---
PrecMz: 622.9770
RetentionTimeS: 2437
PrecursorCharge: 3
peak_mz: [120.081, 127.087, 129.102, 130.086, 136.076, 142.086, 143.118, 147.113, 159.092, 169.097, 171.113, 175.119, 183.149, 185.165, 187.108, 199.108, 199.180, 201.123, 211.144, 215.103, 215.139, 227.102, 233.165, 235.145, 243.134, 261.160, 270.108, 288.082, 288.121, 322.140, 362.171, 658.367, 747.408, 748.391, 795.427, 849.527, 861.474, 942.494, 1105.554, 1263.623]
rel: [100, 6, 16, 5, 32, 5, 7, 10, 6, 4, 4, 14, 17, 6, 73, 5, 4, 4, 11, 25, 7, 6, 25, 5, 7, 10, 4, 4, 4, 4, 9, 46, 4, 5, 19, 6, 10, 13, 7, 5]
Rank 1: DVFLESAYFHPTWVR 80%; alternatively DVFIESAYFHPTWVR 15%
Leucine and isoleucine cannot be told apart here.
Measured neutral mass: 1865.909 Da
Assignments (first sequence):
  120.081 Imm-F
  136.076 Imm-Y
  159.092 Imm-W
  171.113 int PT-CO
  175.119 y1
  187.108 a2
  199.108 int PT
  215.103 b2
  215.139 int LE-CO
  233.165 int FL-CO
  243.134 int LE
  261.160 int FL
  270.108 int ESA-H2O
  288.121 int ESA
  322.140 int SAY
  362.171 b3
  658.367 y5
  795.427 y6
  942.494 y7
  1105.554 y8
  1263.623 y10

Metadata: The protein sample was treated with trypsin for digestion. The fragmentation method was HCD, and the measurements were made on Q Exactive HF.